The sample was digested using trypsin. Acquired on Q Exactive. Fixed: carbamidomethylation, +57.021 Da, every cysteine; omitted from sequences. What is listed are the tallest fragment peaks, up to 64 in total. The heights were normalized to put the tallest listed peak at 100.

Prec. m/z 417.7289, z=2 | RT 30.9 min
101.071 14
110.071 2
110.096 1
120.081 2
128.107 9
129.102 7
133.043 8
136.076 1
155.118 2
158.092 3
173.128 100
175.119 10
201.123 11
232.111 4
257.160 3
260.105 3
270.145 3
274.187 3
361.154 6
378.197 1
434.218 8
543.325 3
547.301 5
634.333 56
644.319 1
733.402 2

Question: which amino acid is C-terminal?
R (arginine).

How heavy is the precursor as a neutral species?
833.443 Da; that is (m/z − 1.00728) times 2.

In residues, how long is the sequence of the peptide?
Residues: 7.

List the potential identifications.
- TVSLCVR | confident

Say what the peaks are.
175.119  y(1)
274.187  y(2)
434.218  y(3)
547.301  y(4)
634.333  y(5)
733.402  y(6)
201.123  b(2)
158.092  y(1)-NH3
257.160  y(2)-NH3
270.145  b(3)-H2O
173.128  a(2)
232.111  int CV-CO
260.105  int CV
361.154  int SLC
133.043  imm C(cam)

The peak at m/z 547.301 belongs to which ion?
The identity of the m/z 547.301 peak is y(4): the last 4 residues (LCVR), charge 1+.

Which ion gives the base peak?
The ion a(2) gives the peak at m/z 173.128; it corresponds to the first 2 residues (TV), charge 1+, minus CO.